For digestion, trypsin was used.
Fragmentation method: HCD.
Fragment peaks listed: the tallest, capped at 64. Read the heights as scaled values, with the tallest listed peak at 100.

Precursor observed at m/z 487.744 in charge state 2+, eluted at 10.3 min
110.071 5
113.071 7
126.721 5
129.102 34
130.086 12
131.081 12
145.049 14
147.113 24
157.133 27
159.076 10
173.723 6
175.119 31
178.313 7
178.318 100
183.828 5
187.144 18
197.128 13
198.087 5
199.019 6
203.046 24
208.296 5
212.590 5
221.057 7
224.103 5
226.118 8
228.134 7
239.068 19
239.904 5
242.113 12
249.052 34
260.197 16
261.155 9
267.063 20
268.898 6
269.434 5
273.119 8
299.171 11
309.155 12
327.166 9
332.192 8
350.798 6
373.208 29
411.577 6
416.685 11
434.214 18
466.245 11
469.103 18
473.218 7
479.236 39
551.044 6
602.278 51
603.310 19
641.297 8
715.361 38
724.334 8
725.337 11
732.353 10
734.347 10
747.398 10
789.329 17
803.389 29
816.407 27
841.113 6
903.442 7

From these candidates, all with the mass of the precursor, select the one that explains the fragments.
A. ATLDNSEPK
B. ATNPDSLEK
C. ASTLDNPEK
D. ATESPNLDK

The answer is C. Compare the matched b and y ions: 4 for A, 2 for B, 7 for C and 2 for D.

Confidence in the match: almost certain, 99%
Marked peaks: y(1) at 147.113, y(6) at 715.361, y(7) at 816.407, y(8) at 903.442, b(2) at 159.076, b(4) at 373.208, b(6) at 602.278, y(1)-H2O at 129.102, y(1)-NH3 at 130.086, b(3)-H2O at 242.113, a(2) at 131.081